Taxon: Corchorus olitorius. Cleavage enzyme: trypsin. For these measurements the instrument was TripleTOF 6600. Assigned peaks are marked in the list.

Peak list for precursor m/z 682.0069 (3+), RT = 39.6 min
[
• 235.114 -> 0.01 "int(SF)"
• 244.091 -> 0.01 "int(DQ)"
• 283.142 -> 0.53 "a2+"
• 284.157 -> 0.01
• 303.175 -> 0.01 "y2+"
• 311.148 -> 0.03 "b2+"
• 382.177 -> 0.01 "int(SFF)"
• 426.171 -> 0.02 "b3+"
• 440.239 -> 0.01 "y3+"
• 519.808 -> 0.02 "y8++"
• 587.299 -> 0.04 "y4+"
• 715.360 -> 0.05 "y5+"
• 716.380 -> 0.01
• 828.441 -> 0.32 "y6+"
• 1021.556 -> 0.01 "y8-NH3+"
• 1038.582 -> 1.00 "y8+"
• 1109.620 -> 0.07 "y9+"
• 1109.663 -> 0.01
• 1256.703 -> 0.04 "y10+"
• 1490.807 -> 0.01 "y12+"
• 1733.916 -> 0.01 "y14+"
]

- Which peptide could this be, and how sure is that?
  1. FYDQSFFAPILQFHQR: 99%

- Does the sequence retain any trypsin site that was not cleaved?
  Count: 0.

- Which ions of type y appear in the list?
  y2, y3, y4, y5, y6, y8, y9, y10, y12 and y14.

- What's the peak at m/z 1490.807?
  m/z 1490.807 is assigned as y12+, that is, the last 12 residues (SFFAPILQFHQR), charge 1+.

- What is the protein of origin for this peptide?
  glucan endo-1,3-beta-D-glucosidase (COLO4_24000, A0A1R3IDM9), residues 168 to 183.